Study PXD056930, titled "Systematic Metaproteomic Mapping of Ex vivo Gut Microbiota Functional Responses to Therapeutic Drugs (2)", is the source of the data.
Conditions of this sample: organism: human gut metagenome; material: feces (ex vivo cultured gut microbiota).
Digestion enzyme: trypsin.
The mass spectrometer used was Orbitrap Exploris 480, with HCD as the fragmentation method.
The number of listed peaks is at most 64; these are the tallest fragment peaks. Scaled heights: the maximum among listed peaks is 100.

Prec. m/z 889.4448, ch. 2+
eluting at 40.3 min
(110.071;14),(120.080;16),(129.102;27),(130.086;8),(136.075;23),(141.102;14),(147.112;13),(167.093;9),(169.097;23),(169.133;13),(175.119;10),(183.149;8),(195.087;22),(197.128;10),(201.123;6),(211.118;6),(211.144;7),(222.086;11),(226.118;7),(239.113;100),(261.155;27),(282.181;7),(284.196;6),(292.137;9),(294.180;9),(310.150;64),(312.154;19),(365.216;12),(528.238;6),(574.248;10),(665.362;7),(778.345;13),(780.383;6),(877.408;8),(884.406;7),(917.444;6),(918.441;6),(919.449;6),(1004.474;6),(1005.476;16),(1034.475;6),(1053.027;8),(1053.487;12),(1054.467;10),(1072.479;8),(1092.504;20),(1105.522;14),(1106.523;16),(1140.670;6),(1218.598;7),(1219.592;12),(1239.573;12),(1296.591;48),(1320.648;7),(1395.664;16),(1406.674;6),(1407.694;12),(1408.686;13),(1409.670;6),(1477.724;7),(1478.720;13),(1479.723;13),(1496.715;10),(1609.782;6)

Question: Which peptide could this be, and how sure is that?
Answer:
  APLTVGFSQVGSESGWR (confidence 99%)

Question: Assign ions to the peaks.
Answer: [(1296.591, "y12"), (169.097, "b2"), (1092.504, "y10"), (120.080, "immonium F"), (1395.664, "y13"), (1005.476, "y9"), (141.102, "a2"), (778.345, "y7"), (1239.573, "y11"), (365.216, "b4-H2O"), (1496.715, "y14"), (175.119, "y1"), (877.408, "y8"), (282.181, "b3"), (1609.782, "y15")]

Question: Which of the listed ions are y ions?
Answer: y1, y7, y8, y9, y10, y11, y12, y13, y14 and y15.

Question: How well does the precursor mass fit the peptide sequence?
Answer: From the calculated m/z, 889.4470, an error of -2.5 ppm follows.